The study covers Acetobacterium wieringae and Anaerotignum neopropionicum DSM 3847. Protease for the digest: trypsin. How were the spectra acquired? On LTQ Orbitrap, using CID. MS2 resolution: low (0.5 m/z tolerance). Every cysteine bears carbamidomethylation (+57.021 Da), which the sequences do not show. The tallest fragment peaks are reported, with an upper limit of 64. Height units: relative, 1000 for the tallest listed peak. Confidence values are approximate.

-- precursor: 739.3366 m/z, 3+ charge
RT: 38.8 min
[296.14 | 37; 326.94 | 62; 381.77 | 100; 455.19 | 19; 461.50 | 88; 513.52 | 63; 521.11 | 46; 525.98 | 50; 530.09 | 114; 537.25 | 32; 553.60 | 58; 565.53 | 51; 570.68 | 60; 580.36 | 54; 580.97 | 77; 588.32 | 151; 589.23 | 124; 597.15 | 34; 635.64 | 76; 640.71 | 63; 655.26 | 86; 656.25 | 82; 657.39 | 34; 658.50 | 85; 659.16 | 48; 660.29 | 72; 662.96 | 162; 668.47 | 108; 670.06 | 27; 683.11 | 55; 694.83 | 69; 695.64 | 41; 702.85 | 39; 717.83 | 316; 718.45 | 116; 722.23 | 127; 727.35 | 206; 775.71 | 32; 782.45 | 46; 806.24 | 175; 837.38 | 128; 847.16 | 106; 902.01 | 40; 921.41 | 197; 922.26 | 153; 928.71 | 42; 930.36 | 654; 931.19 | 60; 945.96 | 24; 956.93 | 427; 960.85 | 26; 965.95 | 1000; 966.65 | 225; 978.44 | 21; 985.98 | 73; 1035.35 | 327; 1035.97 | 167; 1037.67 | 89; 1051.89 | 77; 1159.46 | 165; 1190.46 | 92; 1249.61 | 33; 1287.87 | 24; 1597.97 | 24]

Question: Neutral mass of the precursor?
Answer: Neutral mass = 3 × (m/z − 1.00728) = 2214.988 Da.

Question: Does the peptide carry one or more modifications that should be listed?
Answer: Yep: oxidation on M13.

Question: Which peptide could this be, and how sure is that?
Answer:
1. DAVAGETHEFTEM[Oxidation]YPDFLK - secure, 99%

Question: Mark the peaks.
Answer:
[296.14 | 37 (none); 326.94 | 62 (none); 381.77 | 100 (none); 455.19 | 19 (none); 461.50 | 88 (none); 513.52 | 63 (none); 521.11 | 46 (none); 525.98 | 50 (none); 530.09 | 114 (y8++); 537.25 | 32 (none); 553.60 | 58 (none); 565.53 | 51 (none); 570.68 | 60 (none); 580.36 | 54 (none); 580.97 | 77 (none); 588.32 | 151 (none); 589.23 | 124 (none); 597.15 | 34 (none); 635.64 | 76 (none); 640.71 | 63 (none); 655.26 | 86 (none); 656.25 | 82 (none); 657.39 | 34 (none); 658.50 | 85 (none); 659.16 | 48 (none); 660.29 | 72 (none); 662.96 | 162 (none); 668.47 | 108 (none); 670.06 | 27 (none); 683.11 | 55 (none); 694.83 | 69 (none); 695.64 | 41 (none); 702.85 | 39 (none); 717.83 | 316 (b13++); 718.45 | 116 (y11++); 722.23 | 127 (none); 727.35 | 206 (none); 775.71 | 32 (none); 782.45 | 46 (y6+); 806.24 | 175 (none); 837.38 | 128 (y13++); 847.16 | 106 (none); 902.01 | 40 (y14++); 921.41 | 197 (y15-H2O++); 922.26 | 153 (none); 928.71 | 42 (none); 930.36 | 654 (y15++); 931.19 | 60 (none); 945.96 | 24 (none); 956.93 | 427 (y16-H2O++); 960.85 | 26 (none); 965.95 | 1000 (y16++); 966.65 | 225 (none); 978.44 | 21 (none); 985.98 | 73 (none); 1035.35 | 327 (b18++); 1035.97 | 167 (none); 1037.67 | 89 (none); 1051.89 | 77 (none); 1159.46 | 165 (y9+); 1190.46 | 92 (none); 1249.61 | 33 (none); 1287.87 | 24 (none); 1597.97 | 24 (none)]